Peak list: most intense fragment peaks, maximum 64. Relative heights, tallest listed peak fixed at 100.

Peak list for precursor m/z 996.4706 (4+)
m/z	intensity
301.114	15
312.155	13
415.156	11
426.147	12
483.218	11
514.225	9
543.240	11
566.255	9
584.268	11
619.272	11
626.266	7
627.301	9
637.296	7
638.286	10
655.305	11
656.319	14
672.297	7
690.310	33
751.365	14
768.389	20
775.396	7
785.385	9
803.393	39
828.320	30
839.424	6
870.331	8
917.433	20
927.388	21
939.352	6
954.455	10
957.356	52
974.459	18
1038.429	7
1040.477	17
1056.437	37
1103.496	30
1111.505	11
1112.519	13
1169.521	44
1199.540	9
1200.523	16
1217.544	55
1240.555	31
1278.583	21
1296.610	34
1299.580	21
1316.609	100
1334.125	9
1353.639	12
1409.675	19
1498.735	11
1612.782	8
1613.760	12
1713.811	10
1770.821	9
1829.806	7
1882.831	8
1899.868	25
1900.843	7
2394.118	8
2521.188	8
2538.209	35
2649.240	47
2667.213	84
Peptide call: FPSESAAINGENVPVDGNTAIADTGTTLALVSDTVC[Glutathione]K 35%
Observed mass: 3981.853 Da
What each peak is: 301.114: internal NGE; 312.155: internal PVD; 415.156: internal NGEN; 483.218: internal PVDGN; 543.240: internal PSESAA; 584.268: internal PVDGNT; 619.272: b6; 672.297: b7-H2O; 690.310: b7; 775.396: a8; 785.385: b8-H2O; 803.393: b8; 870.331: y5; 917.433: b9; 939.352: y6-H2O; 957.356: y6; 974.459: b10; 1038.429: y7-H2O; 1056.437: y7; 1103.496: b11; 1169.521: y8; 1199.540: b12-H2O; 1200.523: b12-NH3; 1217.544: b12; 1240.555: y9; 1299.580: b13-NH3; 1316.609: b13; 1334.125: y24²⁺; 1353.639: y10; 1713.811: y14; 1882.831: b19-NH3; 1899.868: b19; 2649.240: y24-H2O

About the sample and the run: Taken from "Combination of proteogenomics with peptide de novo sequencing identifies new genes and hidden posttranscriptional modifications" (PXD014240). Sample origin: Sordaria macrospora. Conditions of this sample: strain: R19027 (wild type); genotype: wild type; genome: PRJNA391581; material: mycelium; time: 7 days; medium: BMM liquid medium; method: trypsin digestion, pH 8. For digestion, trypsin was used.